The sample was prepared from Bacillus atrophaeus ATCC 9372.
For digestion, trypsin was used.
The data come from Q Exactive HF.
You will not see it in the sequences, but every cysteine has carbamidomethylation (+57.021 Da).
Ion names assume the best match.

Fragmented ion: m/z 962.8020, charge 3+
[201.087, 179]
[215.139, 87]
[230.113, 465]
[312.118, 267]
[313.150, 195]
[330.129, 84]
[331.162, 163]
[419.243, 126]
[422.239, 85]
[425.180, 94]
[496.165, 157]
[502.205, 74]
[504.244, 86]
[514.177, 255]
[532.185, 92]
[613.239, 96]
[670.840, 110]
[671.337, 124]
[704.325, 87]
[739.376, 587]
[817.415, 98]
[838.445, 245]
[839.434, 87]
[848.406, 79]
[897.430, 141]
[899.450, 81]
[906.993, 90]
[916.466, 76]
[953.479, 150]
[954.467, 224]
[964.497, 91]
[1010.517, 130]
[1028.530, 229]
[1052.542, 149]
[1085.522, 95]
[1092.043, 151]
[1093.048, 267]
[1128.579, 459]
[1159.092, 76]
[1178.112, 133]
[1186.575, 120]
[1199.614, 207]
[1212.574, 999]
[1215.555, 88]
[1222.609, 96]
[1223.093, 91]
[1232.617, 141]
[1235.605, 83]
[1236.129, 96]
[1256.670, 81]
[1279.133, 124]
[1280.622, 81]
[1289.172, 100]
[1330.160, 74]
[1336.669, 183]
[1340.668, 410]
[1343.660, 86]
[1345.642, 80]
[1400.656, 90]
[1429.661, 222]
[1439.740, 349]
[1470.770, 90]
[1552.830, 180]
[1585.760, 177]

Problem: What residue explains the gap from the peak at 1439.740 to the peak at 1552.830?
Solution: The match is leucine or isoleucine (L/I): gap 113.090, residue mass 113.084.

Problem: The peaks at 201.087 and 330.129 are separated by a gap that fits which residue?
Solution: Observed difference: 129.042. Matching residue: glutamate (E). Residue mass: 129.043.

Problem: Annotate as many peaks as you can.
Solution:
  201.09 b(2)
  312.12 b(3)-18
  330.13 b(3)
  419.24 y(3)
  514.18 b(5)-18
  532.19 b(5)
  613.24 b(6)-18
  670.84 y(11)(2+)
  671.34 y(11)(2+) isotope
  906.99 y(15)(2+)
  964.50 y(16)(2+)
  1028.53 y(18)(2+)
  1093.05 y(19)(2+)
  1128.58 y(20)(2+)
  1178.11 y(21)(2+)
  1212.57 y(10)
  1235.61 y(22)(2+)
  1279.13 y(23)(2+)
  1340.67 y(11)
  1343.66 y(24)(2+)
  1429.66 b(14)-18
  1439.74 y(12)
  1552.83 y(13)

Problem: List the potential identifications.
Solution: EAESDVAEGADFLIVKPSMSYLDIMR
Chance of being right: 99%
Not ruled out: none